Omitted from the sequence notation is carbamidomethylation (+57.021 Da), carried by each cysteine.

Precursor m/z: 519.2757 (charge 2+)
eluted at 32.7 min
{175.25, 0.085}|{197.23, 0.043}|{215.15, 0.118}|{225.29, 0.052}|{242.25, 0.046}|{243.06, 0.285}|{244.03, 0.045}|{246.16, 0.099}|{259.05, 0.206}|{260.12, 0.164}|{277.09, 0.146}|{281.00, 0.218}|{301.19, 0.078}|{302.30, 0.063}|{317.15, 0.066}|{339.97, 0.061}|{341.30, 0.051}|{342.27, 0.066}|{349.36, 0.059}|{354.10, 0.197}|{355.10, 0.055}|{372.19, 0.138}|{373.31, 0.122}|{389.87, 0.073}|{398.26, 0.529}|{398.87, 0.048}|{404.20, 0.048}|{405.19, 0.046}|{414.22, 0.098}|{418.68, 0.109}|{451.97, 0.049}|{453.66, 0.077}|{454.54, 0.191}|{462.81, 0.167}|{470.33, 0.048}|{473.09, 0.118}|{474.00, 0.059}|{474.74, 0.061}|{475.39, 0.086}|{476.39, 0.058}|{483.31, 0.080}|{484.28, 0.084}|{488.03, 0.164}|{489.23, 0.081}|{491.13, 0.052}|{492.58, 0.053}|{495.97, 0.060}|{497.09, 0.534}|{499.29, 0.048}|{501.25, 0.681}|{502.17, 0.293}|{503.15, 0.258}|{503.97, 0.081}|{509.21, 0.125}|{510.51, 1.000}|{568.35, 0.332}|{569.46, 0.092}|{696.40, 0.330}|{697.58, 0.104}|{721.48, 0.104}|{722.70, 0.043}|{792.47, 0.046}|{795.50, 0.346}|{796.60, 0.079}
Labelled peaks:
| m/z | ion |
|---|---|
| 175.25 | y1 +R |
| 246.16 | y2 +A |
| 317.15 | y3 +A |
| 568.35 | y5 +NH |
| 696.40 | y6 +Q |
| 795.50 | y7 +V |
| 398.26 | y7++ |
| 462.81 | y8++ +E |
| 243.06 | b2 +LE |
| 342.27 | b3 +V |
| 470.33 | b4 +Q |
| 721.48 | b6 +NH |
| 792.47 | b7 +A |
| 225.29 | b2-H2O |
| 215.15 | a2 |
| 510.51 | p-H2O++ |
| 569.46 | y5 iso1 |
| 697.58 | y6 iso1 |
| 796.60 | y7 iso1 |
Sequence: LEVQNHAAR
Reliability: 0.99
Could also be: n/a
Modified residues: none
Precursor mass error: -4.4 ppm
Share of listed intensity explained: 42%
Bonds covered: 7 of 8
Protein's organism: Myxococcus xanthus
Neutral mass: 1036.537 Da
Termini: one end was not made by the enzyme
Order not shown by the fragments: N5-H6

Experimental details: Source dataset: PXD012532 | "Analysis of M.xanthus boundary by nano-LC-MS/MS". The sample originates from Myxococcus xanthus DK 1622. enzyme=trypsin. Instrument used: LTQ Orbitrap Velos. Fragmentation used: CID. Fragments were measured at unit resolution, so match them within 0.5 m/z.